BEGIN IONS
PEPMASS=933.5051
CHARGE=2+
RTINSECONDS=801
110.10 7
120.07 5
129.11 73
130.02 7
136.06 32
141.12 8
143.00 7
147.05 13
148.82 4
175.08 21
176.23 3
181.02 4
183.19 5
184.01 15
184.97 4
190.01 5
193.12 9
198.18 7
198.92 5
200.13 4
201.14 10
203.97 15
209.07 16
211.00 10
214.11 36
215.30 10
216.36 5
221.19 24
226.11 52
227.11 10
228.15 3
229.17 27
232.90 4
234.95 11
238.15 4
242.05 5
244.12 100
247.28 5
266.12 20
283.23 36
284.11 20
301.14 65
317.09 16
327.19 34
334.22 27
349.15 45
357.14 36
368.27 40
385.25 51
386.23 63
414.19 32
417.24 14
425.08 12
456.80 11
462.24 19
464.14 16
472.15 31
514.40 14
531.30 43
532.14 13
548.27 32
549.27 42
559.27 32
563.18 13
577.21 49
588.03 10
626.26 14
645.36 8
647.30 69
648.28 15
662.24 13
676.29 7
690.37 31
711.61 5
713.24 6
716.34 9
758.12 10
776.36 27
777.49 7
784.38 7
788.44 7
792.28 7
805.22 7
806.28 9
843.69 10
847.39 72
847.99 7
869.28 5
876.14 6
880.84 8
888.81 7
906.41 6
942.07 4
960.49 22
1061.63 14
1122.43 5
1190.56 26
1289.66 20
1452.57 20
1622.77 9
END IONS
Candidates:
1. DKGIYVETIAEVYPIR (prob. 99%)
Backbone bonds with an ion: 14 of 15
Observed mass: 1864.996 Da
Matched peaks: 136.06: Y immonium; 175.08: y1; 226.11: b2-H2O; 244.12: b2; 301.14: b3; 385.25: y3; 386.23: a4; 414.19: b4; 531.30: y9++; 548.27: y4; 549.27: a5; 559.27: b5-H2O; 577.21: b5; 645.36: y11++; 647.30: y5; 676.29: b6; 776.36: y6; 788.44: b7-NH3; 805.22: b7; 847.39: y7; 876.14: y15++; 906.41: b8; 960.49: y8; 1061.63: y9; 1190.56: y10; 1289.66: y11; 1622.77: y14

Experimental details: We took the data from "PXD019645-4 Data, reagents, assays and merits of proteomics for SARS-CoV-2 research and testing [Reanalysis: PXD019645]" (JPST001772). Cell lysates digested, fractionated, analysed by LC-MS/MS on an Orbitrap Fusion Lumos. Digestion enzyme: trypsin. Instrument of acquisition: Orbitrap Fusion Lumos. Fragment masses are of low resolution, good to about 0.5 m/z.